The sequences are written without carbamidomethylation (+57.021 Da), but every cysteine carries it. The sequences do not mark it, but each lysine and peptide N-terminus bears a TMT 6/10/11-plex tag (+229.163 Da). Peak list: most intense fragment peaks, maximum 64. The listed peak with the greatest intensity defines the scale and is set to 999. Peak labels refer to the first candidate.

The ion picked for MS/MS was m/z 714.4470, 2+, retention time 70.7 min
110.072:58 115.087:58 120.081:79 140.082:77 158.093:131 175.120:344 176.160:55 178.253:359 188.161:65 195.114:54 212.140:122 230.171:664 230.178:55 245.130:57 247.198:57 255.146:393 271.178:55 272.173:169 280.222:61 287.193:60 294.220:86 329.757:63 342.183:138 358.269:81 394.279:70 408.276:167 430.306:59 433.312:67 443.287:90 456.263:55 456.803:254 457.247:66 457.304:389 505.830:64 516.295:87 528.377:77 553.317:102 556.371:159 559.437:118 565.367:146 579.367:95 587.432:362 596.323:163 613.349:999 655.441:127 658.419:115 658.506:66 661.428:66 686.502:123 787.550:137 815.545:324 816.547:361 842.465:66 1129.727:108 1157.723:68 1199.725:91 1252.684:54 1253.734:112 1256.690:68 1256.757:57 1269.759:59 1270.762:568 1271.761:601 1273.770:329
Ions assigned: y1 +R 175.120; y2 +P 272.173; y4 +PF 516.295; y5 +P 613.349; b1 +K 587.432; b2 +V 686.502; b3 +E 815.545; b4²⁺ +P 456.803; y1-NH3 158.093; y2-NH3 255.146; y5-NH3 596.323; a1 559.437; a2 658.506; a3 787.550; internal PPF 342.183; immonium F 120.081; whole tag 230.171
Proposed peptide: KVEPPFPR [firm, 99%]
Modifications: only the fixed ones
Molecular formula: C62[13C]8H112N14[15N]2O15
Precursor error: +6.5 ppm
Matched intensity: 44%
From protein: Alanine--tRNA ligase (alaS, Q24UT2)
Protein positions: 53-60
Taxon: Desulfitobacterium hafniense
Observed mass: 1426.879 Da
Order taken from the database: P5-F6

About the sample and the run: Sample from Desulfitobacterium hafniense DCB-2. The sample: strain: DCB-2; material: cells; extract: OFF-Gel peptide fraction; fraction: 12. Protease used: trypsin. Instrument: Orbitrap Fusion Lumos; fragmentation: HCD.